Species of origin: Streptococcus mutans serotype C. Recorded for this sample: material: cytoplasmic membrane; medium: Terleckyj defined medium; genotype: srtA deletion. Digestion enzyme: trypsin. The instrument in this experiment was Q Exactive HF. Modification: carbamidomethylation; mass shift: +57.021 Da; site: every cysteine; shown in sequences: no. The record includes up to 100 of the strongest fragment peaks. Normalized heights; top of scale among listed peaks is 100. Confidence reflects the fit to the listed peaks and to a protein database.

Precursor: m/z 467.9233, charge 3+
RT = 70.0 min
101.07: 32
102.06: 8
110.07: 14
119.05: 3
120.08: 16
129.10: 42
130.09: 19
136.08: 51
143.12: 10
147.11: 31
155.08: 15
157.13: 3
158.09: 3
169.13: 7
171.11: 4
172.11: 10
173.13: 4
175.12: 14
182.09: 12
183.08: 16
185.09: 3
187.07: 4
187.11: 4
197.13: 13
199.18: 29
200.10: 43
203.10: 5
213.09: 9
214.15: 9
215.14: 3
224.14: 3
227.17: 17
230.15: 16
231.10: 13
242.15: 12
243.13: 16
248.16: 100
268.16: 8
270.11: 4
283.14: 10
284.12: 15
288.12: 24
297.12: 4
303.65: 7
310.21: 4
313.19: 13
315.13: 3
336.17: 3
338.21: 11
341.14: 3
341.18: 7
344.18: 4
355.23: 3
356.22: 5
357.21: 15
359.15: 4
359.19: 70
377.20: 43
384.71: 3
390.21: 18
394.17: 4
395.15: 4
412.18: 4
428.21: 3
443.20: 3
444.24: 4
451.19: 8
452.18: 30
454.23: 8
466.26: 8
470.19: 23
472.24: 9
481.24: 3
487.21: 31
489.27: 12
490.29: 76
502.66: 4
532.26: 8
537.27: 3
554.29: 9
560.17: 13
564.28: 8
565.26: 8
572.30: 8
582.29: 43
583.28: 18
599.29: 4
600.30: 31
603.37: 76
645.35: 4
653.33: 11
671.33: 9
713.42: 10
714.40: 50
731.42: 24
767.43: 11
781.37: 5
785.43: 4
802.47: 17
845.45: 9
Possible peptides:
#1 QATEGLAQLIETK (confidence 99%)
Formula: C60H104N16O22
Precursor mass error: -2.2 ppm
Matched intensity: 73%
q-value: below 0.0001
Organism: Streptococcus mutans
Fragment annotation:
m/z 101.07: a1
m/z 102.06: Imm-E
m/z 129.10: y1-18
m/z 130.09: y1-17
m/z 143.12: internal-GL-28
m/z 147.11: y1
m/z 171.11: internal-GL
m/z 172.11: a2
m/z 182.09: b2-18
m/z 183.08: b2-17
m/z 187.07: internal-EG
m/z 199.18: internal-LI-28
m/z 200.10: b2
m/z 203.10: internal-TE-28
m/z 213.09: internal-TE-18
m/z 214.15: internal-QL-28
m/z 215.14: internal-IE-28
m/z 227.17: internal-LI
m/z 230.15: y2-18
m/z 231.10: internal-TE
m/z 242.15: internal-QL
m/z 243.13: internal-IE
m/z 248.16: y2
m/z 270.11: internal-TEG-18
m/z 283.14: b3-18
m/z 284.12: b3-17
m/z 288.12: internal-TEG
m/z 313.19: internal-LAQ
m/z 338.21: internal-LIE-18
m/z 344.18: internal-IET
m/z 355.23: internal-QLI
m/z 356.22: internal-LIE
m/z 357.21: y6-18^2
m/z 359.15: internal-ATEG
m/z 359.19: y3-18
m/z 377.20: y3
m/z 412.18: b4-18
m/z 470.19: b5-17
m/z 487.21: b5
m/z 490.29: y4
m/z 572.30: a6
m/z 582.29: b6-18
m/z 600.30: b6
m/z 603.37: y5
m/z 653.33: b7-18
m/z 671.33: b7
m/z 713.42: y6-18
m/z 714.40: y6-17
m/z 731.42: y6
m/z 781.37: b8-18
m/z 785.43: y7-17
m/z 802.47: y7
Probably co-isolated: YAHAVGLDPVSIIHGYR, charge 4, m/z 467.75; its peaks: y1 175.12, b4 443.20, y4 532.26, b6 599.29, y5 645.35